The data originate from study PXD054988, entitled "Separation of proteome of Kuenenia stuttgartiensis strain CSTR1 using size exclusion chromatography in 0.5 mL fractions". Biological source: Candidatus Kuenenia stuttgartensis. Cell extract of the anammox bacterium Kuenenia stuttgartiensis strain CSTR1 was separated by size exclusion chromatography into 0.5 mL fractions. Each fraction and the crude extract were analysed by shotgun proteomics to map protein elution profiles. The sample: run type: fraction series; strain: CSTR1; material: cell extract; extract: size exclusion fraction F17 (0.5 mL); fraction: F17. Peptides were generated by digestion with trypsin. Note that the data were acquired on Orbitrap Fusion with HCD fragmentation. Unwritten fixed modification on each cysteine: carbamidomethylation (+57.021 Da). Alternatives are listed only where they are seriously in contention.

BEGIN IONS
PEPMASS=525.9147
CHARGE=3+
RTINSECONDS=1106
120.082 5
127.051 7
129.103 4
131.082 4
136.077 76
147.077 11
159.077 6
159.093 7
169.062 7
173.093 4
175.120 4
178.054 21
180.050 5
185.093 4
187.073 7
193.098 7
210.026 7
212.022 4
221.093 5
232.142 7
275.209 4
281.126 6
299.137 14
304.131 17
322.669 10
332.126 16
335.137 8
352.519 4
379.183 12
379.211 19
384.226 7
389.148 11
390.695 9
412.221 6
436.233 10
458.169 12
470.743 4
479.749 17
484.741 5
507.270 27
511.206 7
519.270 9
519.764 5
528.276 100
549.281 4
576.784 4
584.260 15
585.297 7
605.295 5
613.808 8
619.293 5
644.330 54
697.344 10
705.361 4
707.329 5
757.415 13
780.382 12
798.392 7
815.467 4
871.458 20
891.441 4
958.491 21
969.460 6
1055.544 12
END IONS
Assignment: EGYGNPSNIHQFGR (prob. 0.99)
Elemental formula: C68H98N22O22
Theoretical neutral mass: 1574.7226 Da
Mass error: -0.2 ppm
Backbone bonds with an ion: 12 of 13
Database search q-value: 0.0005
Neutral mass: 1574.722 Da
Stretches of unproven order: E1-G2
Matched peaks: y(1) = 175.120, y(2) = 232.142, y(3) = 379.211, y(4) = 507.270, y(5) = 644.330, y(5)^2 = 322.669, y(6) = 757.415, y(7) = 871.458, y(7)^2 = 436.233, y(8) = 958.491, y(8)^2 = 479.749, y(9) = 1055.544, y(9)^2 = 528.276, y(10)^2 = 585.297, y(11)^2 = 613.808, b(2) = 187.073, y(8)-H2O^2 = 470.743, y(9)-H2O^2 = 519.270, y(9)-NH3^2 = 519.764, y(10)-NH3^2 = 576.784, y(11)-NH3^2 = 605.295, b(2)-H2O = 169.062, b(3)-H2O = 332.126, b(4)-H2O = 389.148, a(2) = 159.077, int. PS = 185.093, int. GY-CO = 193.098, int. GY = 221.093, int. NPS-H2O = 281.126, int. NPS = 299.137, int. YGN = 335.137, int. PSNI = 412.221, int. PSNIH = 549.281, imm. F = 120.082, imm. Y = 136.077